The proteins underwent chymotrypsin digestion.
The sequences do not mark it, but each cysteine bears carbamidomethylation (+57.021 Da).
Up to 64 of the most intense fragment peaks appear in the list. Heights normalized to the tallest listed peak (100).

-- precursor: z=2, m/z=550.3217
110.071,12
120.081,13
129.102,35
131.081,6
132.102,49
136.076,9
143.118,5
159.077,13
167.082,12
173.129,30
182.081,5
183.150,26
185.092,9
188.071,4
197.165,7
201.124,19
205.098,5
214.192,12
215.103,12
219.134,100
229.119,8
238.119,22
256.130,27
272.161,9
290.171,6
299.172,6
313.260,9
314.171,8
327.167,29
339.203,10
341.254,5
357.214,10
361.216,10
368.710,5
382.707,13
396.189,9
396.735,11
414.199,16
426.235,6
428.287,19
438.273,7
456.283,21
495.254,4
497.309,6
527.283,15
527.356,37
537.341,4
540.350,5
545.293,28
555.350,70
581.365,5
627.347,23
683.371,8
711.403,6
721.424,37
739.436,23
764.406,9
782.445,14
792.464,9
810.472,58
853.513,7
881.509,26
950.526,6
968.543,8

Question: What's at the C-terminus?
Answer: L/I = leucine or isoleucine.

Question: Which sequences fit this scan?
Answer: KIDVVPSAASL
Conf.: almost certain, 99%

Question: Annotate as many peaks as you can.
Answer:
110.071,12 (unassigned)
120.081,13 (unassigned)
129.102,35 (unassigned)
131.081,6 (int. SA-CO)
132.102,49 (y1)
136.076,9 (unassigned)
143.118,5 (unassigned)
159.077,13 (int. SA)
167.082,12 (int. PS-H2O)
173.129,30 (unassigned)
182.081,5 (unassigned)
183.150,26 (unassigned)
185.092,9 (int. PS)
188.071,4 (unassigned)
197.165,7 (unassigned)
201.124,19 (y2-H2O)
205.098,5 (unassigned)
214.192,12 (a2)
215.103,12 (int. DV)
219.134,100 (y2)
229.119,8 (int. ID)
238.119,22 (int. PSA-H2O)
256.130,27 (int. PSA)
272.161,9 (y3-H2O)
290.171,6 (y3)
299.172,6 (unassigned)
313.260,9 (unassigned)
314.171,8 (int. DVV)
327.167,29 (int. PSAA)
339.203,10 (b3-H2O)
341.254,5 (unassigned)
357.214,10 (b3)
361.216,10 (b7-H2O++)
368.710,5 (unassigned)
382.707,13 (unassigned)
396.189,9 (unassigned)
396.735,11 (b8-H2O++)
414.199,16 (int. PSAAS)
426.235,6 (unassigned)
428.287,19 (a4)
438.273,7 (b4-H2O)
456.283,21 (b4)
495.254,4 (unassigned)
497.309,6 (unassigned)
527.283,15 (y6-H2O)
527.356,37 (a5)
537.341,4 (b5-H2O)
540.350,5 (unassigned)
545.293,28 (y6)
555.350,70 (b5)
581.365,5 (unassigned)
627.347,23 (unassigned)
683.371,8 (unassigned)
711.403,6 (unassigned)
721.424,37 (b7-H2O)
739.436,23 (b7)
764.406,9 (unassigned)
782.445,14 (unassigned)
792.464,9 (b8-H2O)
810.472,58 (b8)
853.513,7 (a9)
881.509,26 (b9)
950.526,6 (b10-H2O)
968.543,8 (b10)

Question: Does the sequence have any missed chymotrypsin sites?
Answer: No missed cleavages.

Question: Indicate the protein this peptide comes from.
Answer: Large ribosomal subunit protein uL11 (rpl-12, P61866), residues 70 to 80.